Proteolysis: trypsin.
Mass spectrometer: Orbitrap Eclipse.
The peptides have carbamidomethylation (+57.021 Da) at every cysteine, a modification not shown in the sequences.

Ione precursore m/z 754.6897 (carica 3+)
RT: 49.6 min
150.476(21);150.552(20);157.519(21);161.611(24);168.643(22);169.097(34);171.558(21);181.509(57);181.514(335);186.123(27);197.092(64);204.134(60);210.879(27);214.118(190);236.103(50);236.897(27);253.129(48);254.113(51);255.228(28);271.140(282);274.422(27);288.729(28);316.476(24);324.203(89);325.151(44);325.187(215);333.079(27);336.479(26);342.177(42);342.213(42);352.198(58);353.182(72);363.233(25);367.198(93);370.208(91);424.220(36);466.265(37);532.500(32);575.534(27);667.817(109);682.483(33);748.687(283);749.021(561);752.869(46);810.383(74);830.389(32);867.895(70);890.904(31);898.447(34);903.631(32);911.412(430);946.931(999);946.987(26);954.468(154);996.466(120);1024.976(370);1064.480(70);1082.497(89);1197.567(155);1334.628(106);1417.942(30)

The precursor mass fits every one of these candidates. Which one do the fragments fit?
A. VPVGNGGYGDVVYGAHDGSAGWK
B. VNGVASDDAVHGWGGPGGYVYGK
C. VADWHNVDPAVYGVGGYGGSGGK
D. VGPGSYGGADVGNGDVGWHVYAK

B. Matched ions (b and y): 1 for A, 17 for B, 1 for C and 0 for D.

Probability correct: 0.98
Annotated peaks: 186.123 (a2), 197.092 (b2-17), 204.134 (y2), 214.118 (b2), 253.129 (b3-18), 254.113 (b3-17), 271.140 (b3), 342.177 (NGVA internal), 342.213 (a4), 352.198 (b4-18), 353.182 (b4-17), 367.198 (y3), 370.208 (b4), 424.220 (b5-17), 466.265 (y4), 667.817 (y13^2+), 748.687 (precursor-18^3+), 749.021 (precursor-17^3+), 752.869 (y15^2+), 810.383 (y16^2+), 867.895 (y17^2+), 911.412 (y18^2+), 946.931 (y19^2+), 954.468 (y10), 996.466 (y20^2+), 1024.976 (y21^2+), 1197.567 (y12), 1334.628 (y13)